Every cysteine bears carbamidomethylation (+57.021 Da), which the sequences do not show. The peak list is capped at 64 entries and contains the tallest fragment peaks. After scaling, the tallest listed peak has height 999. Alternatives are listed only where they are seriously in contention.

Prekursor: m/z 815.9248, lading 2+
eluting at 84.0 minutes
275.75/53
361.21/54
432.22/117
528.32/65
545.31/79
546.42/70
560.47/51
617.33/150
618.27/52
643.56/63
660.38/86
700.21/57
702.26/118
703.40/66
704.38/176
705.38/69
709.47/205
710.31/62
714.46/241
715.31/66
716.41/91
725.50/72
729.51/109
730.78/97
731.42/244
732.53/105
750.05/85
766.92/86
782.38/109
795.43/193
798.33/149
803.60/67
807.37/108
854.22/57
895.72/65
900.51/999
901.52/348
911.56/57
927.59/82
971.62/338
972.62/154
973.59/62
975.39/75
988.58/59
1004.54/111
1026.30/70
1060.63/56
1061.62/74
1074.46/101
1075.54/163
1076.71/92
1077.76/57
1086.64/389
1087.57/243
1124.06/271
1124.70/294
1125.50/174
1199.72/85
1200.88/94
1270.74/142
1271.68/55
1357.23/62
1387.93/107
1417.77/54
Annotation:
ion	m/z
b3	361.21
b4	432.22
b5-NH3	528.32
b5	545.31
y6	560.47
y7	617.33
y7 M+1	618.27
b6	660.38
y8	704.38
y8 M+1	705.38
y15²⁺	709.47
b7-NH3	714.46
b7-NH3 M+1	715.31
b7	731.42
b7 M+1	732.53
y16-H2O²⁺	750.05
y9	803.60
y10	900.51
y10 M+1	901.52
b9	927.59
y11	971.62
y11 M+1	972.62
y12	1086.64
y12 M+1	1087.57
y13	1199.72
y14	1270.74
y14 M+1	1271.68
y15	1417.77
ID: NVFALDAPVSGGDIGAK 0.99
Modified residues: none | Elemental formula: C72H115N19O24 | Calculated monoisotopic mass: 1629.8362 Da | Error: -0.7 ppm | Backbone bonds with an ion: 10 of 16 | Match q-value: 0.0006 | Source protein: 3-hydroxyisobutyrate dehydrogenase (HNR31_000972, A0A7V9Z512) | Neutral mass: 1629.835 Da | Order not shown by the fragments: N1-V2, G12-K17

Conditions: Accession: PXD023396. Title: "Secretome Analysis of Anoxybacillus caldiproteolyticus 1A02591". The sample is from Thermaerobacillus caldiproteolyticus. Culture supernatant after 12 h at 55°C in casein medium; proteins precipitated with TCA/acetone, denatured in guanidine-HCl, reduced, alkylated, trypsin digested, ZipTip C18 desalted; LC-MS/MS on LTQ Orbitrap Elite. Sample details: strain: 1A02591; material: culture supernatant (secretome); medium: casein medium (0.3% casein, 0.2% yeast extract, artificial seawater, pH 7.5); time: 12 h growth at 55°C; extract: TCA/acetone precipitated proteins, trypsin digest; genome: JAEILW000000000. Digestion of the proteins employed trypsin. Spectra were recorded on LTQ Orbitrap Elite using CID fragmentation. Expect fragment mass errors of up to 0.5 m/z.